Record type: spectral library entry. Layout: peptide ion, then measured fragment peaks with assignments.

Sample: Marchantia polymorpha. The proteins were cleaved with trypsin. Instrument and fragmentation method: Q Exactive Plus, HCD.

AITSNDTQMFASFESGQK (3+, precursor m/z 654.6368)
m_z=101.071, intensity=90, annotation=Q immonium
m_z=102.055, intensity=55, annotation=E immonium
m_z=104.053, intensity=312, annotation=M immonium
m_z=120.081, intensity=1000, annotation=F immonium
m_z=129.102, intensity=174, annotation=y1-H2O
m_z=130.086, intensity=130, annotation=y1-NH3
m_z=136.075, intensity=373
m_z=143.118, intensity=99
m_z=147.112, intensity=279, annotation=y1
m_z=157.133, intensity=528, annotation=a2
m_z=157.146, intensity=42
m_z=171.112, intensity=66
m_z=175.118, intensity=60
m_z=181.096, intensity=84
m_z=185.128, intensity=259, annotation=b2
m_z=191.116, intensity=44, annotation=int(FA-CO)
m_z=201.123, intensity=77
m_z=207.112, intensity=77
m_z=213.159, intensity=53
m_z=215.138, intensity=73, annotation=int(IT)
m_z=219.112, intensity=52, annotation=int(FA)
m_z=245.094, intensity=98
m_z=246.181, intensity=174
m_z=249.122, intensity=66
m_z=251.120, intensity=48
m_z=300.154, intensity=54
m_z=332.192, intensity=90, annotation=y3
m_z=335.174, intensity=58
m_z=398.719, intensity=44
m_z=407.191, intensity=46
m_z=418.154, intensity=73, annotation=int(TSND)
m_z=419.226, intensity=179, annotation=y4
m_z=472.219, intensity=61
m_z=516.240, intensity=54
m_z=548.266, intensity=154, annotation=y5
m_z=559.379, intensity=90
m_z=581.325, intensity=61
m_z=613.846, intensity=45
m_z=622.846, intensity=331
m_z=645.840, intensity=218
m_z=647.260, intensity=52
m_z=674.403, intensity=70
m_z=683.329, intensity=52
m_z=695.335, intensity=201, annotation=y6
m_z=782.366, intensity=504, annotation=y7
m_z=813.367, intensity=63, annotation=b8-H2O
m_z=823.327, intensity=66
m_z=831.383, intensity=98, annotation=b8
m_z=832.373, intensity=55
m_z=837.470, intensity=210
m_z=838.463, intensity=64
m_z=853.401, intensity=453, annotation=y8
m_z=859.410, intensity=59
m_z=860.410, intensity=62
m_z=895.483, intensity=49
m_z=899.912, intensity=59
m_z=932.406, intensity=43
m_z=938.350, intensity=46
m_z=950.550, intensity=73
m_z=962.415, intensity=128, annotation=b9
m_z=1000.467, intensity=255, annotation=y9
m_z=1064.592, intensity=92
m_z=1131.519, intensity=99, annotation=y10
m_z=1132.503, intensity=45
ID confidence: 99%

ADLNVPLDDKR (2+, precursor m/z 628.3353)
m_z=129.102, intensity=83
m_z=136.075, intensity=54
m_z=141.065, intensity=18
m_z=147.112, intensity=26
m_z=157.097, intensity=54
m_z=159.076, intensity=15, annotation=a2
m_z=175.118, intensity=66, annotation=y1
m_z=186.123, intensity=53, annotation=int(NV-CO)
m_z=187.071, intensity=46, annotation=b2
m_z=214.118, intensity=33, annotation=int(NV)
m_z=221.093, intensity=14
m_z=228.134, intensity=164, annotation=int(LN)
m_z=229.117, intensity=13, annotation=int(DL)
m_z=231.079, intensity=13
m_z=241.117, intensity=15
m_z=246.181, intensity=19
m_z=249.090, intensity=19
m_z=272.160, intensity=20, annotation=a3
m_z=300.154, intensity=76, annotation=b3
m_z=303.213, intensity=208, annotation=y2
m_z=304.132, intensity=31
m_z=327.201, intensity=25, annotation=int(LNV)
m_z=343.160, intensity=50, annotation=int(DLN)
m_z=354.201, intensity=26
m_z=369.175, intensity=41
m_z=371.155, intensity=13
m_z=372.205, intensity=60, annotation=y6(2+)
m_z=383.154, intensity=21
m_z=386.202, intensity=23, annotation=a4
m_z=396.187, intensity=25, annotation=b4-H2O
m_z=397.171, intensity=18, annotation=b4-NH3
m_z=400.180, intensity=33
m_z=414.196, intensity=185, annotation=b4
m_z=418.240, intensity=53, annotation=y3
m_z=421.738, intensity=18, annotation=y7(2+)
m_z=441.195, intensity=19, annotation=int(PLDD)
m_z=442.228, intensity=16, annotation=int(DLNV)
m_z=450.234, intensity=14
m_z=468.244, intensity=76
m_z=478.763, intensity=13, annotation=y8(2+)
m_z=485.269, intensity=66, annotation=a5
m_z=496.240, intensity=39, annotation=b5-NH3
m_z=509.762, intensity=17
m_z=513.266, intensity=113, annotation=b5
m_z=518.767, intensity=14
m_z=526.789, intensity=14, annotation=y9-NH3(2+)
m_z=533.266, intensity=15, annotation=y4
m_z=535.302, intensity=50, annotation=y9(2+)
m_z=541.760, intensity=49
m_z=570.289, intensity=15
m_z=590.312, intensity=66
m_z=619.815, intensity=21, annotation=precursor-NH3(2+)
m_z=646.347, intensity=25, annotation=y5
m_z=689.382, intensity=65
m_z=725.393, intensity=17, annotation=y6-H2O
m_z=726.388, intensity=20
m_z=743.402, intensity=1000, annotation=y6
m_z=842.473, intensity=100, annotation=y7
m_z=852.445, intensity=58
m_z=939.490, intensity=20, annotation=y8-NH3
m_z=953.492, intensity=73
m_z=956.514, intensity=102, annotation=y8
m_z=1036.521, intensity=15
m_z=1100.518, intensity=18
ID confidence: 99%